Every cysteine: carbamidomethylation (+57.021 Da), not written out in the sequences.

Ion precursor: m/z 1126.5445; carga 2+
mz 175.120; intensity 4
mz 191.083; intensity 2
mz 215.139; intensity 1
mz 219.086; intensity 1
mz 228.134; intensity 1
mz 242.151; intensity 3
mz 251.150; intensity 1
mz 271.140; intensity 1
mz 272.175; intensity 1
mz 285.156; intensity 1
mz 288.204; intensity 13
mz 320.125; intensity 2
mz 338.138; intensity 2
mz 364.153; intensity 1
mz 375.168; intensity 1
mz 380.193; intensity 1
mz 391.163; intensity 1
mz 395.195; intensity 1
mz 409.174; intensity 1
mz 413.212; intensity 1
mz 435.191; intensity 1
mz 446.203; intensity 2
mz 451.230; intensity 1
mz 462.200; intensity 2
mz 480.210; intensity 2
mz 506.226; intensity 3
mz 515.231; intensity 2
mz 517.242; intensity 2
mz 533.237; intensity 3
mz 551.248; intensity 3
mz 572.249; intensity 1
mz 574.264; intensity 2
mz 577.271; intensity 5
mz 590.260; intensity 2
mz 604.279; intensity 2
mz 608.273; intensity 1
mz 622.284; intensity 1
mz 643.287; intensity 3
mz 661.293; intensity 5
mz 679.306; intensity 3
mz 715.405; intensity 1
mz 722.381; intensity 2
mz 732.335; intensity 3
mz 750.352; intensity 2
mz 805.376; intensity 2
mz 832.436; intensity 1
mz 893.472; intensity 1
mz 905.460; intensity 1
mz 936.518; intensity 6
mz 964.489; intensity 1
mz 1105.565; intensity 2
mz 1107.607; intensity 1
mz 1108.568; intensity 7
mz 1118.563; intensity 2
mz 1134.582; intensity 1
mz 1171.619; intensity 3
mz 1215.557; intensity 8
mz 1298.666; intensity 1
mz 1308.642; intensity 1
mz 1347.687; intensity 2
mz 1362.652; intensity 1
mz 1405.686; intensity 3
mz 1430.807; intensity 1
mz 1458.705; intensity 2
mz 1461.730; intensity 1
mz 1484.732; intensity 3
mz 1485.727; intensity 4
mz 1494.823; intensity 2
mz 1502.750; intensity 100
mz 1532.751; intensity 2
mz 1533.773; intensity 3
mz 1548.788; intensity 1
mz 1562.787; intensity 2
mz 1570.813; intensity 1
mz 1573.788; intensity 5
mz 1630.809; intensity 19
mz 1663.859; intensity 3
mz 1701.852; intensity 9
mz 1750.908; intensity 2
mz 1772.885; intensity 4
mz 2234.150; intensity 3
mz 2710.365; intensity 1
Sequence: SSYAAAAGAPPAEGDTLTFADLR, almost certain, 99%
Chemical formula: C98H150N26O35; Calculated monoisotopic mass: 2251.0757 Da; Error: -0.6 ppm; Bond coverage: 14 of 22; From protein: Response regulator MprA (mprA2, A0ABY3Z0E0); Location: 129-151; Taxon: Streptomyces rimosus; Neutral mass: 2251.074 Da; Order not fixed by the main ion series: S1-Y3, A12-E13, G14-D15, T16-L17, T18-D21
Assigned peaks: 175.120 -> y(1), 215.139 -> internal TL, 271.140 -> internal AAAG, 285.156 -> internal AAAA, 288.204 -> y(2), 320.125 -> b(3)-H2O, 338.138 -> b(3), 391.163 -> b(4)-H2O, 395.195 -> internal PPAE, 409.174 -> b(4), 435.191 -> internal TFAD, 462.200 -> b(5)-H2O, 480.210 -> b(5), 533.237 -> b(6)-H2O, 551.248 -> b(6), 604.279 -> b(7)-H2O, 622.284 -> b(7), 661.293 -> b(8)-H2O, 679.306 -> b(8), 722.381 -> y(6), 732.335 -> b(9)-H2O, 936.518 -> y(8), 1108.568 -> y(10), 1308.642 -> y(12), 1405.686 -> y(13), 1484.732 -> y(14)-H2O, 1485.727 -> y(14)-NH3, 1502.750 -> y(14), 1573.788 -> y(15), 1630.809 -> y(16), 1701.852 -> y(17), 1772.885 -> y(18)

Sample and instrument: Sample: Streptomyces rimosus subsp. rimosus. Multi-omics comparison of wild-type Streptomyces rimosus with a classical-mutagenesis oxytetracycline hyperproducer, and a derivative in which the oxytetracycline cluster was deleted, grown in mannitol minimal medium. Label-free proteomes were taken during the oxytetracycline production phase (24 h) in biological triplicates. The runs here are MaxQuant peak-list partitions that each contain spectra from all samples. Sample conditions: material: cells. For digestion, trypsin was used. Instrument = Q Exactive HF. Multiply charged fragments may be listed at their singly charged m/z, since the data were charge-deconvoluted.